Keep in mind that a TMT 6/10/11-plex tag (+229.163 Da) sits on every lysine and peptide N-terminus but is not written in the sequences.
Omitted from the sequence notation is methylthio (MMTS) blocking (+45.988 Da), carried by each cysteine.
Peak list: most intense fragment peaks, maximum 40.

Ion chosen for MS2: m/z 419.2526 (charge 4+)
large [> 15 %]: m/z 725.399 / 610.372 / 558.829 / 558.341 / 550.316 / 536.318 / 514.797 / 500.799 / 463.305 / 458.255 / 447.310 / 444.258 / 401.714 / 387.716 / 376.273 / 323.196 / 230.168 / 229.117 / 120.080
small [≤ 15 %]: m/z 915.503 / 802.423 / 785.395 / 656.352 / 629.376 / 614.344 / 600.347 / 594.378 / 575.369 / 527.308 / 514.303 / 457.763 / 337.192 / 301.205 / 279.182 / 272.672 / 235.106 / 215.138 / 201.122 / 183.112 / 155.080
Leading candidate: ASREEILAQAK
How sure: high
Close rivals: n/a
Modified residues: only the fixed ones
Molecular formula: C67[13C]8H130N18[15N]2O22
Calculated mass: 1672.9878 Da
Error: -3.9 ppm
Share of listed intensity explained: 59%
Bonds covered: 9 of 10
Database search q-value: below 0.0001
Order taken from the database: S2-R3
Matched peaks:
230.168: intact tag
272.672: b3++
301.205: b1
337.192: b4++
376.273: y1
401.714: b5++
447.310: y2
458.255: b6++
514.797: b7++
527.308: b3-NH3
550.316: b8++
558.341: y3-NH3
575.369: y3
614.344: b9++
629.376: y4-NH3
656.352: b4-NH3
785.395: b5-NH3
802.423: b5
915.503: b6

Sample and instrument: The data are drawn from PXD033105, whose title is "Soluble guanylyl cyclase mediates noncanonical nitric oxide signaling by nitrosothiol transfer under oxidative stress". Species in the dataset: Mus musculus and Rattus norvegicus. Enzymatic digestion was performed using trypsin. Measurements were performed with Q Exactive HF as the instrument.